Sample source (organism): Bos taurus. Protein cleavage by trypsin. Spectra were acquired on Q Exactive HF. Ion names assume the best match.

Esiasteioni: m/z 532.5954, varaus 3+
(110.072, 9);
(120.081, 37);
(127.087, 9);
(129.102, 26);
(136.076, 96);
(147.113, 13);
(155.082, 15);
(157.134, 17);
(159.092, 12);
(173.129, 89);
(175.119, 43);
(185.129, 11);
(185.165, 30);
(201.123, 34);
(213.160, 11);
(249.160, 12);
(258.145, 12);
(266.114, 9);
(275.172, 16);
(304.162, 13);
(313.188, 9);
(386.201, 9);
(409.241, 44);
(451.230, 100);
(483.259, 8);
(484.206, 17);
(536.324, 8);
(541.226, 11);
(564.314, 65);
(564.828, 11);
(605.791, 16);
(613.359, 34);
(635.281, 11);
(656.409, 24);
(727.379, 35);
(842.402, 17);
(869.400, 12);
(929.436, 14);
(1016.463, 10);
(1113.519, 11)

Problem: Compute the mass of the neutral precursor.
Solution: The value is 1594.764 Da, the product of (m/z − 1.00728) and 3.

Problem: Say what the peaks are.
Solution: y1 175.119, y2 304.162, y3 451.230, y4 564.314, y5 727.379, y6 842.402, y7 929.436, y8 1016.463, y9 1113.519, y10++ 605.791, b2 201.123, b4 386.201, b5 483.259, b9 869.400, a2 173.129, internal-GP-CO 127.087, internal-GP 155.082, internal-PPSSD 484.206, F immonium 120.081, Y immonium 136.076

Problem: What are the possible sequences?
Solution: TVQGPPSSDYIFER (firm)

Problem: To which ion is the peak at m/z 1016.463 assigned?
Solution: The signal at m/z 1016.463 corresponds to y8, namely the last 8 residues (SSDYIFER), charge 1+.

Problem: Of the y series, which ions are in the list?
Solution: y1, y2, y3, y4, y5, y6, y7, y8, y9 and y10.

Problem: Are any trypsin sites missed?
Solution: No site was missed.